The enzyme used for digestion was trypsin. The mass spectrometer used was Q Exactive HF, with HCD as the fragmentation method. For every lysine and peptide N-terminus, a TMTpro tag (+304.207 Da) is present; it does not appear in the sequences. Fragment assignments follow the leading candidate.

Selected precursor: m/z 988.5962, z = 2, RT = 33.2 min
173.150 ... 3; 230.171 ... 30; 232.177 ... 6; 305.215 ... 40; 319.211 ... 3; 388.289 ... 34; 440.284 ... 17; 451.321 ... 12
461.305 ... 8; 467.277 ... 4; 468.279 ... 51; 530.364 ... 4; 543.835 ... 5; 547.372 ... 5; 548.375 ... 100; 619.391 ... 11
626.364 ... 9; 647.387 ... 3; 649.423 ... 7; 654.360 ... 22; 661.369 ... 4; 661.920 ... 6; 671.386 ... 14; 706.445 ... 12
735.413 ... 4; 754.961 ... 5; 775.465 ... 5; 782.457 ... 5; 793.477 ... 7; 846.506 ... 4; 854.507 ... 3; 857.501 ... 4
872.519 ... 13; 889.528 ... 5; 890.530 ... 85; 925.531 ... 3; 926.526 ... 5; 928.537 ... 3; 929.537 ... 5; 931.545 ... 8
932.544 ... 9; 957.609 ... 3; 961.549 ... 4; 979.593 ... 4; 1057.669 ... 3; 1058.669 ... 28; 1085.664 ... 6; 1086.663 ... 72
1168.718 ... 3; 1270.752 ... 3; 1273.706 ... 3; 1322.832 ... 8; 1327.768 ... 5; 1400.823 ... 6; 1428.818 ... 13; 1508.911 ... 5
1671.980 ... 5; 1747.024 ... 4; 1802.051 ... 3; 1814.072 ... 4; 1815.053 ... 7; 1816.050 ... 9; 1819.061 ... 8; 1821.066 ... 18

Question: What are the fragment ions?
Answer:
  451.321 y1
  548.375 y2
  649.423 y3
  706.445 y4
  793.477 y5
  890.530 y6
  1322.832 y7
  661.920 y7 2+
  1508.911 y8
  754.961 y8 2+
  468.279 b1
  654.360 b2
  1086.663 b3
  1270.752 b5
  1327.768 b6
  1428.818 b7
  530.364 y2-H2O
  775.465 y5-H2O
  872.519 y6-H2O
  440.284 a1
  626.364 a2
  1058.669 a3
  1400.823 a7
  979.593 precursor-H2O 2+
  619.391 internal-WK
  305.215 intact tag

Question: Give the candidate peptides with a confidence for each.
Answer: YWKPSGTPK - 0.99